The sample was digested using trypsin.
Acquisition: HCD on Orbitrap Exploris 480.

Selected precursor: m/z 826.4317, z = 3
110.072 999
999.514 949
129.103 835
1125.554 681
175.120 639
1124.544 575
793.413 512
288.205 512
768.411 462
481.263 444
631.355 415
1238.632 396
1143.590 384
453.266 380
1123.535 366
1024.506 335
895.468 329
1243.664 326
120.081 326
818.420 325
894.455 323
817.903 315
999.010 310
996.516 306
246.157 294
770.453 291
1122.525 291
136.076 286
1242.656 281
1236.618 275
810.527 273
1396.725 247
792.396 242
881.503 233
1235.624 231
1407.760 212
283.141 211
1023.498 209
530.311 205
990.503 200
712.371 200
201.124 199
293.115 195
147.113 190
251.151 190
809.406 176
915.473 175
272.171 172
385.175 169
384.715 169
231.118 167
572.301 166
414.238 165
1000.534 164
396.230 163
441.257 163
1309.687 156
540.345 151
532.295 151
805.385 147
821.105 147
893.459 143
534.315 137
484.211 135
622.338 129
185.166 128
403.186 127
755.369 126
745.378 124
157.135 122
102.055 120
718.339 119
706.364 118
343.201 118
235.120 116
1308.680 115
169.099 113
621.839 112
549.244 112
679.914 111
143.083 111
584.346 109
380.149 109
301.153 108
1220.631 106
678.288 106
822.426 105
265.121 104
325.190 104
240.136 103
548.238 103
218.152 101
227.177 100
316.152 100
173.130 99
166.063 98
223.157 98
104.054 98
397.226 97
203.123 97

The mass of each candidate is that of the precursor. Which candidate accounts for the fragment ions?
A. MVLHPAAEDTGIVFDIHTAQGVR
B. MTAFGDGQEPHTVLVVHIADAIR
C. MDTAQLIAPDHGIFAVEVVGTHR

Selected: A, MVLHPAAEDTGIVFDIHTAQGVR. For the b and y ions, the match counts are 17 for A, 2 for B and 1 for C.

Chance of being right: 0.99
Matched peaks: 110.072 [immonium H], 175.120 [y1+], 768.411 [y7+], 481.263 [b4+], 631.355 [y6+], 1143.590 [y10+], 453.266 [a4+], 1123.535 [b11+ M+1], 1243.664 [y11+ M+1], 120.081 [immonium F], 999.010 [y19++], 996.516 [y9+], 1122.525 [b11+], 1242.656 [y11+], 1236.618 [b12+ M+1], 881.503 [y8+], 1235.624 [b12+], 283.141 [TAQ-H2O internal], 530.311 [y5+], 990.503 [y19-NH3++], 384.715 [y7++], 231.118 [b2+], 572.301 [y10++], 441.257 [y8++], 622.338 [y11++ M+1], 102.055 [immonium E], 621.839 [y11++], 301.153 [TAQ internal], 240.136 [PAA internal], 104.054 [immonium M], 203.123 [a2+]